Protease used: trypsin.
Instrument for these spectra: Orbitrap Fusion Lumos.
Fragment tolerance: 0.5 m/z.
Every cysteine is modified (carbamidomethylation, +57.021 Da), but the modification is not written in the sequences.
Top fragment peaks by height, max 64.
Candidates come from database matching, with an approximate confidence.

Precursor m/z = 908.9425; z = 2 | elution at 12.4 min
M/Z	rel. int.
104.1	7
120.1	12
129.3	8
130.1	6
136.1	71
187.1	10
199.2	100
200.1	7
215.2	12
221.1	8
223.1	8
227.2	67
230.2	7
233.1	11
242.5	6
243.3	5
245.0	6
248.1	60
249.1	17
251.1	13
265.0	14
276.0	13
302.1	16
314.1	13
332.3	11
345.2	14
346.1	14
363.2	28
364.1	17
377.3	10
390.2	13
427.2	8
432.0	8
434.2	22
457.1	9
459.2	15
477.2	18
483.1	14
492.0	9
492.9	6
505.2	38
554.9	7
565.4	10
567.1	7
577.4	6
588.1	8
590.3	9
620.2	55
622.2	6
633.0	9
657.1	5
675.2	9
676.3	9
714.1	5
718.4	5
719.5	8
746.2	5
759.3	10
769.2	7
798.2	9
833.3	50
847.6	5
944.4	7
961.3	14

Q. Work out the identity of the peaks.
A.
248.1  y(2) +TK
363.2  y(3) +D
434.2  y(4) +A
505.2  y(5) +A
620.2  y(6) +D
833.3  y(8) +NV
961.3  y(9) +Q
554.9  y(10)²⁺ +F
227.2  b(2) +LL
390.2  b(3) +Y
477.2  b(4) +S
230.2  y(2)-H2O
345.2  y(3)-H2O
346.1  y(3)-NH3
944.4  y(9)-NH3
459.2  b(4)-H2O
590.3  b(5)-H2O
199.2  a(2)
104.1  imm(M)
120.1  imm(F)
136.1  imm(Y)

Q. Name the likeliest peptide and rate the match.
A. LLYSMTFQNVDAADTK (very strong)